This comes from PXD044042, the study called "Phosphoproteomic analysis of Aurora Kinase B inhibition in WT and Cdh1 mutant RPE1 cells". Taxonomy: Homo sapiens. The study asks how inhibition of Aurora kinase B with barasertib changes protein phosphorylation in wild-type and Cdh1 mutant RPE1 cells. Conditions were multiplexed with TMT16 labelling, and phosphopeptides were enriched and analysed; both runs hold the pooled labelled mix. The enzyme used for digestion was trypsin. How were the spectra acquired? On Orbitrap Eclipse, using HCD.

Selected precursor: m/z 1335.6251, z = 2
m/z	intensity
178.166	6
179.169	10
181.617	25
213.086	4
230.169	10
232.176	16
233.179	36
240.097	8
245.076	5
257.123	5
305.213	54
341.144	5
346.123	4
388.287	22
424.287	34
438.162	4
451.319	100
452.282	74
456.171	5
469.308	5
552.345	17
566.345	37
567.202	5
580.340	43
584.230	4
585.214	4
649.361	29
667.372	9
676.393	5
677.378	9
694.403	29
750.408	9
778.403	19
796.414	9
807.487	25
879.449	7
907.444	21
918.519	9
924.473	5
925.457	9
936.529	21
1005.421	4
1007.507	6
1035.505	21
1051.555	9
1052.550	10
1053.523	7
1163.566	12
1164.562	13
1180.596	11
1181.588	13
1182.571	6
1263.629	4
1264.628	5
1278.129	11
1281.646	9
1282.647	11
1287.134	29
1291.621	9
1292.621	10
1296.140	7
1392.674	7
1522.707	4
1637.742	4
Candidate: (tmtpro)-FQS(ph)EEQQQTEDELQDK(tmtpro) (confidence 70%) / (tmtpro)-FQSEEQQQT(ph)EDELQDK(tmtpro) (confidence 25%)
Source protein: Beta-casein (CSN2, P02666); Residues: 48-63; Species: Bos taurus; Measured neutral mass: 2669.236 Da
Fragment ions (first sequence): int ED (245.076); int QQ (257.123); tag ion (305.213); int TED (346.123); a(1) (424.287); y(1) (451.319); b(1) (452.282); a(2) (552.345); y(2) (566.345); b(2) (580.340); b(3)-H3PO4 (649.361); y(3)-H2O (676.393); y(3)-NH3 (677.378); y(3) (694.403); b(4)-H3PO4 (778.403); y(4) (807.487); b(5)-H3PO4 (907.444); y(5)-H2O (918.519); y(5) (936.529); b(5) (1005.421); b(6)-H3PO4 (1035.505); y(6) (1051.555); y(6) isotope (1052.550); b(7)-H3PO4 (1163.566); b(7)-H3PO4 isotope (1164.562); y(7) (1180.596); y(8)-H2O (1263.629); y(8)-NH3 (1264.628); y(8) (1281.646); y(8) isotope (1282.647); b(8)-H3PO4 (1291.621); b(8)-H3PO4 isotope (1292.621); b(9)-H3PO4 (1392.674)